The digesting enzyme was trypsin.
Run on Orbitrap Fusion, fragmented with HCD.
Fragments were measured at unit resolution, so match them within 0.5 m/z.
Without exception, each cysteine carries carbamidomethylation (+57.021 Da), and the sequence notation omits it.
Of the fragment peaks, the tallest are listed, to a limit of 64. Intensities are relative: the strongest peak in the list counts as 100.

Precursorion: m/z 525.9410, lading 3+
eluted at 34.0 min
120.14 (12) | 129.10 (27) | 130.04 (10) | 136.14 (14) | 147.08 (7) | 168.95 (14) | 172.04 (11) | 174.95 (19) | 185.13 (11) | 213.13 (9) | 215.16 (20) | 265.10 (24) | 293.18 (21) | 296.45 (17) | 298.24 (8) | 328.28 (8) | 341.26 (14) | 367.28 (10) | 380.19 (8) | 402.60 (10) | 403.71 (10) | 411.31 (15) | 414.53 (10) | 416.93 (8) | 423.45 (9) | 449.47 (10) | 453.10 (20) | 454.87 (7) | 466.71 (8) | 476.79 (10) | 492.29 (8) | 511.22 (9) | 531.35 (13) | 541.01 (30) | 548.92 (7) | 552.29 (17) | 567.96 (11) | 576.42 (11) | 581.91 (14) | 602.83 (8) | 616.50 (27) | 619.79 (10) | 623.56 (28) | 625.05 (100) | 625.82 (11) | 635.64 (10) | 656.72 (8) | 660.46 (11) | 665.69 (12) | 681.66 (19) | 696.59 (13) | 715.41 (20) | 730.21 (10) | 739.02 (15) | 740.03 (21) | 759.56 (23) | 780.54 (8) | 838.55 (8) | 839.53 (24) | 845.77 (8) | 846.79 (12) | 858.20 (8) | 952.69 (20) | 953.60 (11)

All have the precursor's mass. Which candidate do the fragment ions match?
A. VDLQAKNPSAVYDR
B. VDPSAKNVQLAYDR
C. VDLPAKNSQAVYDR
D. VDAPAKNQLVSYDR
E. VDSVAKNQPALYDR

C. Matching b and y ions: 12 for A, 5 for B, 14 for C, 7 for D and 7 for E.

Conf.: secure, 99%
Explained peaks:
ion	m/z
y1 +R	174.95
y3 +YD	453.10
y4 +V	552.29
y7 +SQA	838.55
y8^2 +N	476.79
y9^2 +K	541.01
y10^2 +A	576.42
y11^2 +P	625.05
y11^3	416.93
y12^2 +L	681.66
y12^3	454.87
y13^2 +D	739.02
b2 +VD	215.16
b3 +L	328.28
imm. Y	136.14